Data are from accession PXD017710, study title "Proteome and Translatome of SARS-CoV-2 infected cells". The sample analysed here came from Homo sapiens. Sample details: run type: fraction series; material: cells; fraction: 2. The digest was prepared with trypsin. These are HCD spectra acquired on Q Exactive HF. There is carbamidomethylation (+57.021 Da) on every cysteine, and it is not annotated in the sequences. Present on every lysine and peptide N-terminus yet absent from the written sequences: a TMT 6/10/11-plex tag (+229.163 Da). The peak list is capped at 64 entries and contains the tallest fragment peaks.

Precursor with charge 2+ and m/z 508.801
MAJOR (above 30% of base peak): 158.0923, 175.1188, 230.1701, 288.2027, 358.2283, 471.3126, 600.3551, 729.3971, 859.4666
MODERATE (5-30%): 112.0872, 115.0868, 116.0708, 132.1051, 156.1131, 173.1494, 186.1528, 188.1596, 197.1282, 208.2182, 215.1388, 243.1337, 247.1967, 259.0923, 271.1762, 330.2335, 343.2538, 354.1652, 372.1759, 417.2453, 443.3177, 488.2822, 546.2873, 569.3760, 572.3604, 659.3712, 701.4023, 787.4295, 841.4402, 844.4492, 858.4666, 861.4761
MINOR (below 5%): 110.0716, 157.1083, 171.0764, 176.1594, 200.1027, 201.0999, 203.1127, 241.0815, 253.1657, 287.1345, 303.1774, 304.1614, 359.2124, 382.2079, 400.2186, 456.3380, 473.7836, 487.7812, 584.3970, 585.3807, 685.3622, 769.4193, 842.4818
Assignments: 175.1188 y1 +R | 304.1614 y2 +E | 417.2453 y3 +L | 546.2873 y4 +E | 659.3712 y5 +I | 358.2283 b2 +AG | 471.3126 b3 +I | 600.3551 b4 +E | 842.4818 b6 +LE | 157.1083 y1-H2O | 158.0923 y1-NH3 | 287.1345 y2-NH3 | 400.2186 y3-NH3 | 330.2335 a2 | 443.3177 a3 | 572.3604 a4 | 354.1652 internal ELE-H2O | 372.1759 internal ELE | 112.0872 imm. R-NH3 | 230.1701 cleaved tag
Candidates:
  AGIELER - 0.45
  AGLELER - 0.45
Precursor neutral mass: 1015.587 Da